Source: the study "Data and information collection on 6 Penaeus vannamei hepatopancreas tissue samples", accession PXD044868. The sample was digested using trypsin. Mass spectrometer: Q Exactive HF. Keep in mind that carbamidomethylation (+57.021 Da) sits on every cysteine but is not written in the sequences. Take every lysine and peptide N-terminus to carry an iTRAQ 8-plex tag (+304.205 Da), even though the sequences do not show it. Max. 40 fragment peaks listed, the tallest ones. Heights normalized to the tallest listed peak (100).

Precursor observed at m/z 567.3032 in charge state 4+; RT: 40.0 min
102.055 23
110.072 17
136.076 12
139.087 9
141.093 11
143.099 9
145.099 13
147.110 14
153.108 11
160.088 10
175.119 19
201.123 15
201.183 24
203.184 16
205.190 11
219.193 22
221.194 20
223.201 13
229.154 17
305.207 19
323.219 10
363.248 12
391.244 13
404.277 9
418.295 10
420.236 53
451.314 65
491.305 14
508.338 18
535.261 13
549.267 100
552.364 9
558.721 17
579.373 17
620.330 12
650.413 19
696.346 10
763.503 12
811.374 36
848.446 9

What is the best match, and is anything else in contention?
DFEDLEQNAHLAAGK
Assignment confidence: near certain

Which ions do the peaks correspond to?
102.055 (imm E) | 110.072 (imm H) | 420.236 (b1) | 451.314 (y1) | 491.305 (y2-NH3) | 508.338 (y2) | 579.373 (y3) | 650.413 (y4) | 696.346 (b3) | 763.503 (y5) | 811.374 (b4)

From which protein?
Carboxypeptidase Q (C7M84_003983, A0A3R7MAF5), residues 184 to 198.

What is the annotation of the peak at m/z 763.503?
It is y5 at m/z 763.503: the last 5 residues (LAAGK), charge 1+.